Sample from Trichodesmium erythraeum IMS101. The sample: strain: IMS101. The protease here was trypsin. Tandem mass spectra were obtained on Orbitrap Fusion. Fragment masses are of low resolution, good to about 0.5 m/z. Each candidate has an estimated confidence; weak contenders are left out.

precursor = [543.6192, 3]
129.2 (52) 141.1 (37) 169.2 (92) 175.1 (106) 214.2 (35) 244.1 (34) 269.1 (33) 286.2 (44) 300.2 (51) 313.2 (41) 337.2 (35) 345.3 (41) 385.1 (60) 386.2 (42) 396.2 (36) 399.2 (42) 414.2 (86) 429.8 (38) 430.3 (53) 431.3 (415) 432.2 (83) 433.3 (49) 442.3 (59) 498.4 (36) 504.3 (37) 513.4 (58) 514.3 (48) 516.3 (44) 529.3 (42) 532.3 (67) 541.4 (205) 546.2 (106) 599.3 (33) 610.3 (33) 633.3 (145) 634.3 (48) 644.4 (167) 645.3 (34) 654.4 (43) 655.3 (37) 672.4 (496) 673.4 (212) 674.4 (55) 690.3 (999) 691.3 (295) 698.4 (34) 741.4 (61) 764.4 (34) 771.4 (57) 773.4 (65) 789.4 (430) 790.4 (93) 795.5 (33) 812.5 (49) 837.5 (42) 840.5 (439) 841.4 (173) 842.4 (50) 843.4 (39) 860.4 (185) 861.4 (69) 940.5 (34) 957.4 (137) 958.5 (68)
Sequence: KIAEVMPAVGSDQQR
Certainty: 0.99
Could also be: nothing close
Mods: none
Elemental formula: C68H117N21O23S
Precursor error: +0.4 ppm
Bonds covered: 11 of 14
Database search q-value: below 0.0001
Protein: N-acyl-D-glucosamine 2-epimerase (Tery_5018, Q10UZ4)
Protein positions: 401-415
Organism: Trichodesmium erythraeum
Measured neutral mass: 1627.836 Da
Residues whose order the peaks leave open: K1-A3
Assigned peaks:
175.1: y1+ +R
431.3: y3+ +QQ
546.2: y4+ +D
633.3: y5+ +S
690.3: y6+ +G
789.4: y7+ +V
860.4: y8+ +A
957.4: y9+ +P
313.2: b3+ +KIA
442.3: b4+ +E
541.4: b5+ +V
672.4: b6+ +M
840.5: b8+ +PA
286.2: y2-NH3+
529.3: y4-NH3+
771.4: y7-H2O+
940.5: y9-NH3+
654.4: b6-H2O+
214.2: a2+
644.4: a6+
414.2: y3-NH3+ or a4+
432.2: y3+ M+1
634.3: y5+ M+1
673.4: b6+ M+1
691.3: y6+ M+1
790.4: y7+ M+1
841.4: b8+ M+1
861.4: y8+ M+1
958.5: y9+ M+1